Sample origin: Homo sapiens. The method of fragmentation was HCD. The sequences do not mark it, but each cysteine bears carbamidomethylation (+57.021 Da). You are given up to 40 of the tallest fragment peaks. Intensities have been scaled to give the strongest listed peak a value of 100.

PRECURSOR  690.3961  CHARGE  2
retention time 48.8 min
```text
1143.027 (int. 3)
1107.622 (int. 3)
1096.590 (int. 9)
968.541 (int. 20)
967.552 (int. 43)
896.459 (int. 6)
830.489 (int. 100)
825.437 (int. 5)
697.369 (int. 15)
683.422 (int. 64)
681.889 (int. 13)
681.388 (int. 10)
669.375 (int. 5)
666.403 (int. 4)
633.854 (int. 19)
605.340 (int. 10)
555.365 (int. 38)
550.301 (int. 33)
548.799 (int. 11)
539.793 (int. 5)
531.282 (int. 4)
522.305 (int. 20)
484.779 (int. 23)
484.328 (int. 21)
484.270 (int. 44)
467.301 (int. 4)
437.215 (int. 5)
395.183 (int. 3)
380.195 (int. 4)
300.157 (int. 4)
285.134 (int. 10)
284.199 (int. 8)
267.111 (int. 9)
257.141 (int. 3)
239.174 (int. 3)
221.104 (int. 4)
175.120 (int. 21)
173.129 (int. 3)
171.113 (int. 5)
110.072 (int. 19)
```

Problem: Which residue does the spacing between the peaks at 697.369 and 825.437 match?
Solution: Subtraction gives 128.068, which matches the residue mass of glutamine (Q) (128.059).

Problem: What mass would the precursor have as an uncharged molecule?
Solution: Evaluating 2 × (m/z − 1.00728) gives 1378.778 Da.

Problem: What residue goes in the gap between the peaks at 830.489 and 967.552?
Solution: The interval measures 137.063 and matches histidine (H), residue mass 137.059.

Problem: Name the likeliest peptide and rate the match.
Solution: LGLEHFQAPLVR (near certain)

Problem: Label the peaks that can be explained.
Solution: 830.489 = y7; 683.422 = y6; 967.552 = y8; 555.365 = y5; 550.301 = b5; 175.120 = y1; 484.328 = y4; 522.305 = a5; 633.854 = y11^2; 110.072 = imm H; 697.369 = b6; 681.889 = p-17^2; 548.799 = y9^2; 681.388 = p-18^2; 285.134 = internal-HF; 605.340 = y10^2; 267.111 = internal-EH; 1096.590 = y9; 284.199 = b3; 896.459 = b8; 669.375 = a6; 825.437 = b7; 539.793 = y9-18^2; 437.215 = internal-GLEH; 171.113 = b2; 467.301 = y4-17; 666.403 = y6-17; 300.157 = internal-GLE; 380.195 = internal-LEH; 257.141 = internal-HF-28

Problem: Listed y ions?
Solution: y1, y4, y5, y6, y7, y8, y9, y10 and y11.

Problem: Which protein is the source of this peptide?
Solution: Opioid growth factor receptor (OGFR, Q9NZT2), residues 223 to 234.